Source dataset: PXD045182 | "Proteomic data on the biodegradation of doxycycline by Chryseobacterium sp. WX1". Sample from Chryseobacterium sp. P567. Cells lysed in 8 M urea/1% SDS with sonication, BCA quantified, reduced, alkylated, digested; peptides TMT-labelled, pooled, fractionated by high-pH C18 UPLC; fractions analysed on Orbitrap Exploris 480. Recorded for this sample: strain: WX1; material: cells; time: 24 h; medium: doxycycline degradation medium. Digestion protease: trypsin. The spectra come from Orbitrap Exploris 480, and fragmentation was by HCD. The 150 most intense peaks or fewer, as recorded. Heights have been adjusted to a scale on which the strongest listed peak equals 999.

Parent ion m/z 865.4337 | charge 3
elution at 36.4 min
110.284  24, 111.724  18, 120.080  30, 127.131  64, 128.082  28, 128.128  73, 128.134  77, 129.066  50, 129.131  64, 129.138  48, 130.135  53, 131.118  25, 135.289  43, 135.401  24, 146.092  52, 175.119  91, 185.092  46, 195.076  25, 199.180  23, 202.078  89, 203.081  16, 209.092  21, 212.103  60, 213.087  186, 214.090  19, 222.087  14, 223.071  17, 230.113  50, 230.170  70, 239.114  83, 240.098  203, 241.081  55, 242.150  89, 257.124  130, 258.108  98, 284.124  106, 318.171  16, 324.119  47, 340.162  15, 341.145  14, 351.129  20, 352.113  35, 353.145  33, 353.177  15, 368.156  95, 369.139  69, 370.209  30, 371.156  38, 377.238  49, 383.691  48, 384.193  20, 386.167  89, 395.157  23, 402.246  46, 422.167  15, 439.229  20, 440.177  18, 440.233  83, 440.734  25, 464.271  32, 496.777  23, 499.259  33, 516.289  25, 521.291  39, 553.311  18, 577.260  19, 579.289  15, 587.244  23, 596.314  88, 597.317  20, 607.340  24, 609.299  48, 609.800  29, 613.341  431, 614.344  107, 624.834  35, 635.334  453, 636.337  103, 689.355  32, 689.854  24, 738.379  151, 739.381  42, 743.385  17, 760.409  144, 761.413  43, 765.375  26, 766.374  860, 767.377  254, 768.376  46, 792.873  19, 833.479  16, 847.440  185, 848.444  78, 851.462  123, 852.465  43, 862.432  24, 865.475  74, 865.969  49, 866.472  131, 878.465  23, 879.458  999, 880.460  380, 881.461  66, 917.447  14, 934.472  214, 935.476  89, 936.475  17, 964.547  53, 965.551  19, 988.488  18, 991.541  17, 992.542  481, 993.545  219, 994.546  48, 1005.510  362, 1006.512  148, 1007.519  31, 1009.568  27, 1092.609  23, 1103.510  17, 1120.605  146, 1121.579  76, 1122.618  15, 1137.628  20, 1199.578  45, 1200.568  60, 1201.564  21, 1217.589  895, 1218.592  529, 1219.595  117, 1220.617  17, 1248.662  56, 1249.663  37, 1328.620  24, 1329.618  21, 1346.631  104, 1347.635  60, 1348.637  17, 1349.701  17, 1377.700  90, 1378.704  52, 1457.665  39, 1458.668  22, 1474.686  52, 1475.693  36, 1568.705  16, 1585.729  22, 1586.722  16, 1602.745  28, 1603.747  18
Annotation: 120.080 imm F, 127.131 reporter ion, 128.128 reporter ion, 128.134 reporter ion, 129.131 reporter ion, 129.138 reporter ion, 130.135 reporter ion, 175.119 y1, 185.092 internal PD-CO, 212.103 internal PN, 213.087 internal PD, 214.090 internal PD isotope, 230.113 internal QE-CO, 230.170 whole tag, 240.098 internal QE-H2O, 242.150 internal IQ, 257.124 internal QQ, 258.108 internal QE, 284.124 internal PDA, 368.156 internal QQE-H2O, 370.209 internal IQQ, 371.156 internal PDAS, 377.238 b1, 386.167 internal QQE, 402.246 y4, 439.229 internal PNGGI, 464.271 b2, 499.259 y5-NH3, 516.289 y5, 521.291 b3, 596.314 y6-NH3, 597.317 y6-NH3 isotope, 607.340 a4, 609.299 y12++, 609.800 y12++ isotope, 613.341 y6, 614.344 y6 isotope, 635.334 b4, 636.337 b4 isotope, 738.379 a5, 739.381 a5 isotope, 743.385 y7-NH3, 760.409 y7, 761.413 y7 isotope, 766.374 b5, 767.377 b5 isotope, 768.376 b5 2nd isotope, 792.873 y15-H2O++, 847.440 y8, 848.444 y8 isotope, 851.462 a6, 852.465 a6 isotope, 862.432 b6-NH3, 879.458 b6, 880.460 b6 isotope, 881.461 b6 2nd isotope, 917.447 y9-NH3, 934.472 y9, 935.476 y9 isotope, 936.475 y9 2nd isotope, 964.547 a7, 965.551 a7 isotope, 988.488 y10-NH3, 992.542 b7, 993.545 b7 isotope, 994.546 b7 2nd isotope, 1005.510 y10, 1006.512 y10 isotope, 1007.519 y10 2nd isotope, 1092.609 a8, 1103.510 y11-NH3, 1120.605 b8, 1199.578 y12-H2O, 1200.568 y12-NH3, 1201.564 y12-NH3 isotope, 1217.589 y12, 1218.592 y12 isotope, 1219.595 y12 2nd isotope, 1248.662 b9, 1249.663 b9 isotope, 1328.620 y13-H2O, 1329.618 y13-H2O isotope, 1346.631 y13, 1347.635 y13 isotope, 1348.637 y13 2nd isotope, 1349.701 a10, 1377.700 b10, 1378.704 b10 isotope, 1457.665 y14-NH3, 1458.668 y14-NH3 isotope, 1474.686 y14, 1475.693 y14 isotope, 1585.729 y15-NH3, 1586.722 y15-NH3 isotope, 1602.745 y15, 1603.747 y15 isotope
Proposed peptide: (tmt)-FSGNMLIQQEPDASSFPNGGIR [very strong, 99%]
Modifications: a TMT 6/10/11-plex tag on the N-terminus
Molecular formula: C110[13C]4H177N30[15N]O36S
Bond coverage: 18 of 21
Measured neutral mass: 2593.279 Da
Residues the ladder does not order: P11-D12, G19-I21